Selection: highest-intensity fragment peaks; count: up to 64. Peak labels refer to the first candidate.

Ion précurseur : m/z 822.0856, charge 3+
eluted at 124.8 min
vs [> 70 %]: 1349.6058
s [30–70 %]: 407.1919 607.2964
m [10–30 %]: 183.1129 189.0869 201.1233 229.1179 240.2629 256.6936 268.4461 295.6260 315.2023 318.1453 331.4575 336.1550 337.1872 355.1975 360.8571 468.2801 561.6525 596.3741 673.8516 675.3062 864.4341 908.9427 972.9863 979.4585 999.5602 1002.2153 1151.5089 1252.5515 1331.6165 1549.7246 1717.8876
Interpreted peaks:
y6: 607.2964
y8 +EK: 864.4341
y9 +D: 979.4585
y11 +GD: 1151.5089
y12 +T: 1252.5515
y13 +P: 1349.6058
y13(2+): 675.3062
y15 +SL: 1549.7246
y18(2+) +PGI: 908.9427
y19(2+) +K: 972.9863
b2 +TS: 189.0869
b3 +F: 336.1550
b4 +A: 407.1919
b3-H2O: 318.1453
int(IS-H2O): 183.1129
int(IS): 201.1233
int(PGIS): 355.1975
int(PGISL): 468.2801
Peptide matches:
  TSFALKPGISLPTGDDEKGFGNGR | 99%
Formula: C108H170N30O36; Mass error: -1.8 ppm; Share of listed intensity explained: 63%; Cleavages seen: 12 of 23; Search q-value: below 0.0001; From protein: Transporter (CT1745, Q8KBP0); Species: Chlorobaculum tepidum; Order not fixed by the main ion series: T1-S2, P7-I9, S10-L11, G14-D15, E17-K18, G19-R24

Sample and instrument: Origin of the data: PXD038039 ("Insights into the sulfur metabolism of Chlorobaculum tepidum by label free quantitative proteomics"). The sample was prepared from Chlorobaculum tepidum TLS. Recorded for this sample: material: whole cell lysate; time: 40 hours post incubation. Proteolytic enzyme: trypsin. Tandem mass spectra were obtained by HCD.